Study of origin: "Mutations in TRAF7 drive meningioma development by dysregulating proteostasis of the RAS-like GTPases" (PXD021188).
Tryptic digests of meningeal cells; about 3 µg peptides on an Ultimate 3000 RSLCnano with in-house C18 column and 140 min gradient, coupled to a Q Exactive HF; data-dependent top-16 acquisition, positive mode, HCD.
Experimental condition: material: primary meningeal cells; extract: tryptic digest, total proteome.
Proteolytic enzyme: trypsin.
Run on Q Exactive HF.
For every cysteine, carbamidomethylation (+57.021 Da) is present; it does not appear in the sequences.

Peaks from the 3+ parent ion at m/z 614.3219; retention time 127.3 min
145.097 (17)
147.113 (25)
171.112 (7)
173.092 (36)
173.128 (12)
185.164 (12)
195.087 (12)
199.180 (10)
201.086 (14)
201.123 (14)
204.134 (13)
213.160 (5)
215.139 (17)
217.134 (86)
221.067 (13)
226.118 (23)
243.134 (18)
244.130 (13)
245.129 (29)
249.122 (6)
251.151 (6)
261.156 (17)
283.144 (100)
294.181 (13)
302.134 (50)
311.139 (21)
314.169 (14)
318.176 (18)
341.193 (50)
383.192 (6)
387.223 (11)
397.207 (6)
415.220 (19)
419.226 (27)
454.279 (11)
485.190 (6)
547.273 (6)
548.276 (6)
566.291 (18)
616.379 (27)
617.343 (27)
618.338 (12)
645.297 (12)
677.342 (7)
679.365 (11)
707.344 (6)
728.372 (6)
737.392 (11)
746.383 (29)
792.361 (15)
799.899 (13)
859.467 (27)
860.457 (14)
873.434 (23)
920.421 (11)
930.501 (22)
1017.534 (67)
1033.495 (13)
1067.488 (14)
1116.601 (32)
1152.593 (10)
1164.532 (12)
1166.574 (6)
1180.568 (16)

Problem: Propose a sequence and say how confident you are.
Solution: FYTAEIVSALEYLHGK (confident)

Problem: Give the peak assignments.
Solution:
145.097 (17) unassigned
147.113 (25) y(1)
171.112 (7) unassigned
173.092 (36) unassigned
173.128 (12) unassigned
185.164 (12) unassigned
195.087 (12) unassigned
199.180 (10) unassigned
201.086 (14) unassigned
201.123 (14) unassigned
204.134 (13) y(2)
213.160 (5) unassigned
215.139 (17) unassigned
217.134 (86) unassigned
221.067 (13) unassigned
226.118 (23) unassigned
243.134 (18) unassigned
244.130 (13) unassigned
245.129 (29) unassigned
249.122 (6) unassigned
251.151 (6) unassigned
261.156 (17) unassigned
283.144 (100) a(2)
294.181 (13) unassigned
302.134 (50) int. TAE
311.139 (21) b(2)
314.169 (14) int. AEI
318.176 (18) unassigned
341.193 (50) y(3)
383.192 (6) unassigned
387.223 (11) unassigned
397.207 (6) unassigned
415.220 (19) int. TAEI
419.226 (27) unassigned
454.279 (11) y(4)
485.190 (6) unassigned
547.273 (6) unassigned
548.276 (6) unassigned
566.291 (18) unassigned
616.379 (27) unassigned
617.343 (27) y(5)
618.338 (12) unassigned
645.297 (12) unassigned
677.342 (7) unassigned
679.365 (11) unassigned
707.344 (6) b(6)-H2O
728.372 (6) y(6)-H2O
737.392 (11) unassigned
746.383 (29) y(6)
792.361 (15) unassigned
799.899 (13) unassigned
859.467 (27) y(7)
860.457 (14) unassigned
873.434 (23) unassigned
920.421 (11) unassigned
930.501 (22) y(8)
1017.534 (67) y(9)
1033.495 (13) unassigned
1067.488 (14) unassigned
1116.601 (32) y(10)
1152.593 (10) unassigned
1164.532 (12) unassigned
1166.574 (6) unassigned
1180.568 (16) unassigned

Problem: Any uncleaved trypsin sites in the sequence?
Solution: No.

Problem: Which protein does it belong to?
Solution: 3-phosphoinositide-dependent protein kinase 1 (PDPK1, O15530), residues 184 to 199; the same sequence is also encoded elsewhere (other genes: 1).

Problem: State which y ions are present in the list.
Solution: y1, y2, y3, y4, y5, y6, y7, y8, y9 and y10.